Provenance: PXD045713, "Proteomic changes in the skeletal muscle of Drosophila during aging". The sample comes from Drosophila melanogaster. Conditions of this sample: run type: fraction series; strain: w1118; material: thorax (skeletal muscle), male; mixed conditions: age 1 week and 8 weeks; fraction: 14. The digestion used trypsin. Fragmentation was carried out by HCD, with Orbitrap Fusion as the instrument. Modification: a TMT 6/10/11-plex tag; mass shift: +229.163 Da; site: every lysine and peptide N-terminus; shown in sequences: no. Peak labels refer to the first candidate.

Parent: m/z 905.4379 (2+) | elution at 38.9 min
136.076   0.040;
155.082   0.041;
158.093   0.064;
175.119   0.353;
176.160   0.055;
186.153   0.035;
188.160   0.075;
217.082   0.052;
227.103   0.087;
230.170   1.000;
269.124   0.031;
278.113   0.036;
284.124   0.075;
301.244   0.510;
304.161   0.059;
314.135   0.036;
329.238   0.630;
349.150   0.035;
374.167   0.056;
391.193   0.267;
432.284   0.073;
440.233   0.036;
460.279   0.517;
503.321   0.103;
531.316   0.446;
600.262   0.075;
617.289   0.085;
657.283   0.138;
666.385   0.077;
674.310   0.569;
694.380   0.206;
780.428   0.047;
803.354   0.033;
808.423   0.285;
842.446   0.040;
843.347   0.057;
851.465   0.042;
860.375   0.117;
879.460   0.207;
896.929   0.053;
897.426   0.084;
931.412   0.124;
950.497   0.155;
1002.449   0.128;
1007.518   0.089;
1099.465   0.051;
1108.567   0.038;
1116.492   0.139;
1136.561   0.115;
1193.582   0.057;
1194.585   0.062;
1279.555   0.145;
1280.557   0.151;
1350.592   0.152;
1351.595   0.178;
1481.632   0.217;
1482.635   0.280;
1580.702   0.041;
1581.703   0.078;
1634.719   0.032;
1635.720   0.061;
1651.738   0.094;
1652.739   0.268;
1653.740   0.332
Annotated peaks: 136.08 = imm. Y | 155.08 = int. GP | 158.09 = y1-NH3 | 175.12 = y1 | 217.08 = int. ES | 227.10 = int. PE | 230.17 = whole tag | 278.11 = int. YN | 284.12 = int. EGP | 301.24 = a1 | 304.16 = y2 | 314.14 = int. PES | 329.24 = b1 | 349.15 = int. AYN | 374.17 = y3-NH3 | 391.19 = y3 | 432.28 = a2 | 460.28 = b2 | 503.32 = a3 | 531.32 = b3 | 600.26 = y5-NH3 | 617.29 = y5 | 657.28 = y6-NH3 | 666.39 = a4 | 674.31 = y6 | 694.38 = b4 | 780.43 = a5 | 803.35 = y7 | 808.42 = b5 | 843.35 = y8-NH3 | 851.47 = a6 | 860.38 = y8 | 879.46 = b6 | 896.93 = p-NH3 2+ | 897.43 = p-NH3 2+ iso1 | 931.41 = y9 | 950.50 = b7 | 1002.45 = y10 | 1007.52 = b8 | 1099.47 = y11-NH3 | 1108.57 = a9 | 1116.49 = y11 | 1136.56 = b9 | 1193.58 = b10 | 1194.59 = b10 iso1 | 1279.56 = y12 | 1280.56 = y12 iso1 | 1350.59 = y13 | 1351.60 = y13 iso1 | 1481.63 = y14 | 1482.64 = y14 iso1
What it could be:
1. VMAYNAAGEGPESER | very strong, 99%
Mods: only the fixed ones | Molecular formula: C73[13C]4H121N20[15N]O27S | Calculated mass: 1808.8566 Da | Precursor mass error: +2.6 ppm | Explained intensity: 88% | Bond coverage: 13 of 14 | Observed mass: 1808.861 Da | Residues whose order the peaks leave open: P11-E12